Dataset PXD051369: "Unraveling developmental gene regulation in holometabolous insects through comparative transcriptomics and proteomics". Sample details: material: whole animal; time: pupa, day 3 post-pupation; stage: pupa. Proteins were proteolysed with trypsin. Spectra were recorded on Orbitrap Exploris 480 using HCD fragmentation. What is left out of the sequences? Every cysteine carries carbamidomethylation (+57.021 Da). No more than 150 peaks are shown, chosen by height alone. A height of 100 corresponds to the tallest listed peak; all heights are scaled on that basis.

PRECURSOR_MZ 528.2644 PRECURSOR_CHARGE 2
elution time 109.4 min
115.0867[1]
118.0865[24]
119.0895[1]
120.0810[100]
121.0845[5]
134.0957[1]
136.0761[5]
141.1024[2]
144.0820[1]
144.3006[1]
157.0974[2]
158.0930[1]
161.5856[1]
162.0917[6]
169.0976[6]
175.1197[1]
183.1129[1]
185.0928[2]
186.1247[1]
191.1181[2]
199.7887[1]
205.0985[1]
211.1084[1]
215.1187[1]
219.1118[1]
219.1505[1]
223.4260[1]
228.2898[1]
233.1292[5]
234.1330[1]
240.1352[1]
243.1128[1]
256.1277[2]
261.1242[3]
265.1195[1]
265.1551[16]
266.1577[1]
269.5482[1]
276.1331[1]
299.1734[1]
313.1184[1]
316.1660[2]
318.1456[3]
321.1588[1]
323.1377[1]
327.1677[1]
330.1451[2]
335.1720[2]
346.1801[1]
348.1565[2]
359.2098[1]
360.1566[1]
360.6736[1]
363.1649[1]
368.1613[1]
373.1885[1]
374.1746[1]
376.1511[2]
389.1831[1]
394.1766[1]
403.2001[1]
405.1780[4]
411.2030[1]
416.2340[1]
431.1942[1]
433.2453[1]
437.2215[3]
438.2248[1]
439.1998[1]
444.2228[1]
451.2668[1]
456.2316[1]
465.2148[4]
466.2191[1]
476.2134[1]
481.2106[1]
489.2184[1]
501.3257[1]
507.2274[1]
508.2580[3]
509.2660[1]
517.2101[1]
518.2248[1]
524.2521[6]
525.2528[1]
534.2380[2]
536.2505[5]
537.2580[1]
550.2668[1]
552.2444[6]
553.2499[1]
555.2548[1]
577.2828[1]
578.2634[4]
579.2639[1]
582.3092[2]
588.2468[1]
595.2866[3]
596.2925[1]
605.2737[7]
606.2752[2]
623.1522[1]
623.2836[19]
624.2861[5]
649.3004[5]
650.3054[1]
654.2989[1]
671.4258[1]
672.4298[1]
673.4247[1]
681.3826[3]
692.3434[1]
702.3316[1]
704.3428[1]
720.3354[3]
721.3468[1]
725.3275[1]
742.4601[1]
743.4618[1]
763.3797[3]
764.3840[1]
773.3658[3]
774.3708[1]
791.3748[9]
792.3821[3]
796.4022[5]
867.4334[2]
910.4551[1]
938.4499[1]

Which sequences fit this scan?
SPYGFAPAFV
Assignment confidence: 0.99

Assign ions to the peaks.
y1 at 118.0865; y2 at 265.1551; y4 at 433.2453; b2 at 185.0928; b3 at 348.1565; b4 at 405.1780; b5 at 552.2444; b6 at 623.2836; b7 at 720.3354; b8 at 791.3748; b9 at 938.4499; b3-18 at 330.1451; b5-18 at 534.2380; b6-18 at 605.2737; b7-18 at 702.3316; b8-18 at 773.3658; a2 at 157.0974; a5 at 524.2521; a6 at 595.2866; a7 at 692.3434; a8 at 763.3797; internal AP-28 at 141.1024; internal AP at 169.0976; internal FA-28 at 191.1181; internal GF at 205.0985; internal FA at 219.1118; internal PY-28 at 233.1292; internal APA at 240.1352; internal PY at 261.1242; internal GFA at 276.1331; internal FAP at 316.1660; internal PYG at 318.1456; internal YGF at 368.1613; internal GFAP at 373.1885; internal YGFA at 439.1998; internal PYGF at 465.2148; internal PYGFA at 536.2505; Imm-F at 120.0810; Imm-Y at 136.0761; y1+i at 119.0895; Imm-F+i at 121.0845; internal PY-28+i at 234.1330; y2+i at 266.1577; internal PYGF+i at 466.2191; a5+i at 525.2528; internal PYGFA+i at 537.2580; b5+i at 553.2499; a6+i at 596.2925; b6-18+i at 606.2752; b6+i at 624.2861; a8+i at 764.3840; b8-18+i at 774.3708; b8+i at 792.3821

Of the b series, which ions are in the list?
b2, b3, b4, b5, b6, b7, b8 and b9.